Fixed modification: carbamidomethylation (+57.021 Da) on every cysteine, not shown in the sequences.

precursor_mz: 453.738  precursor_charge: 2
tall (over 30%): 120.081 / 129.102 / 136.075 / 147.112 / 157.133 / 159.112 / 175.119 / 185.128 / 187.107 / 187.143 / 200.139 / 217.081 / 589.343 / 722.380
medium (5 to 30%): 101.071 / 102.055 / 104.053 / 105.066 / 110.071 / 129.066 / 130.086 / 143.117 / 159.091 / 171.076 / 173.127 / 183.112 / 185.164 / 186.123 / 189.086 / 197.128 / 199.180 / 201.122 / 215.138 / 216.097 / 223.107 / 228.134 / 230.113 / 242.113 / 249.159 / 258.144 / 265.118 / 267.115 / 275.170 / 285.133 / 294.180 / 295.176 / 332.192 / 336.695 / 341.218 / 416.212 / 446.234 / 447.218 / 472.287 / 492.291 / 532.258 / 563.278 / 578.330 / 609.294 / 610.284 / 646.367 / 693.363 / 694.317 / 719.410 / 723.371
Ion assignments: immonium F (120.081), y1+ (175.119), a2+ (189.086), b2+ (217.081), y5++ (295.176), y6-H2O++ (336.695), y4+ (492.291), y5+ (589.343)
Possible peptides:
1. TDTPFLGR | 95%
Modified residues: none
Monoisotopic mass: 905.4607 Da
Intensity explained: 16%
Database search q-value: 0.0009
From protein: Sarcosine dehydrogenase, mitochondrial-like (LOC116292581, A0A6P8HIV7)
Residues: 801-808
Residues the ladder does not order: T1-D2, F5-G7

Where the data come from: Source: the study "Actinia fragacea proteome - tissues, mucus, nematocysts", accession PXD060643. Biological source: Actinia fragacea. Recorded for this sample: material: nematocysts; extract: SDT buffer protein extract, trypsin digest. The protein sample was treated with trypsin for digestion. Mass spectrometer used: Q Exactive HF.